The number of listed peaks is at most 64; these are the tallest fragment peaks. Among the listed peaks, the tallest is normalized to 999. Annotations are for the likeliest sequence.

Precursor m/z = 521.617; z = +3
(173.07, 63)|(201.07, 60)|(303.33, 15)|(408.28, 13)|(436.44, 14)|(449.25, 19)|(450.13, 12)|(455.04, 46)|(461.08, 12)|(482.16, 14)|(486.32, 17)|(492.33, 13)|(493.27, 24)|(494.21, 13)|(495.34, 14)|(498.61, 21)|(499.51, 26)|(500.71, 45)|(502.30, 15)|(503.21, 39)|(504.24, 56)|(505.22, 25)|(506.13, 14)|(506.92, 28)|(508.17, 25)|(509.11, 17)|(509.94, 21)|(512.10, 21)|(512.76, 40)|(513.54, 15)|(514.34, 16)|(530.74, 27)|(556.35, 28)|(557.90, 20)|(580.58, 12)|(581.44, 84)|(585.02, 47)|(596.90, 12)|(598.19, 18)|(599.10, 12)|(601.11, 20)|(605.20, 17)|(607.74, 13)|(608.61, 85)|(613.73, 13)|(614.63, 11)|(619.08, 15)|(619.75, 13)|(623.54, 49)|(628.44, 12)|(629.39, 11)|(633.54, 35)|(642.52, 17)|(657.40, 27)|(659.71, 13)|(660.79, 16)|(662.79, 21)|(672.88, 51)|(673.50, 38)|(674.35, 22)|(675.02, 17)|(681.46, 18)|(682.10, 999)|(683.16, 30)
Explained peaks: y9++ (557.90) | y10++ (608.61) | y11++ (682.10) | b2+ (201.07) | a2+ (173.07)
Putative IDs:
1. SIFTVC[+57.0215]LDKQVPR, 95%
Modified residues: carbamidomethylation on C6; Monoisotopic mass: 1561.8286 Da; Cleavages seen: 3 of 12; Observed mass: 1561.829 Da

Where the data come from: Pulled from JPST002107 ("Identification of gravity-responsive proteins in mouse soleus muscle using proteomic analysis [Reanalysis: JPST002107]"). Sample species: Mus musculus. The sample: strain: C57BL/6J; material: soleus muscle; treatment: hypergravity. Proteins were cut into peptides with trypsin. Measured on LTQ Orbitrap Elite. Fragments were measured at unit resolution, so match them within 0.5 m/z.